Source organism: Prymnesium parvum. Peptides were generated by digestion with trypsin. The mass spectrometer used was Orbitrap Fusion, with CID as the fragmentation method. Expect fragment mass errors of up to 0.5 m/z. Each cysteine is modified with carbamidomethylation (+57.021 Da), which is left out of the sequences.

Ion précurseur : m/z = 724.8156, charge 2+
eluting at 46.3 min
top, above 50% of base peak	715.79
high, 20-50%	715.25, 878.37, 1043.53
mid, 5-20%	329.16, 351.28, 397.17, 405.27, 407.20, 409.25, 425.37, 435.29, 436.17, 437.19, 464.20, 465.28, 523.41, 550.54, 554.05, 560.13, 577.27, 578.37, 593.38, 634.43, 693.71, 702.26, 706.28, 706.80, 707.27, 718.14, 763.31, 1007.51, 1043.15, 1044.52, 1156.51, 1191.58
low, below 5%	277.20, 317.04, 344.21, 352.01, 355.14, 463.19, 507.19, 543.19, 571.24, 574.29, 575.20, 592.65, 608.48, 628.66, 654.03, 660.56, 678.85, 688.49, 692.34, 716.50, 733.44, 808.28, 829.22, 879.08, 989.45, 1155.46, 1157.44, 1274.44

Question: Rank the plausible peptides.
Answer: QEALEDECEAVR - 0.99

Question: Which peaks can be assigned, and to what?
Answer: 329.16: b3; 425.37: b4-NH3; 543.19: a5; 571.24: b5; 634.43: y5; 715.79: precursor-H2O(2+); 763.31: y6; 878.37: y7; 989.45: y8-H2O; 1007.51: y8; 1191.58: y10; 1274.44: b11

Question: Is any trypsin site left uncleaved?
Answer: There are none.

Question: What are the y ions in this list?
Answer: y5, y6, y7, y8 and y10.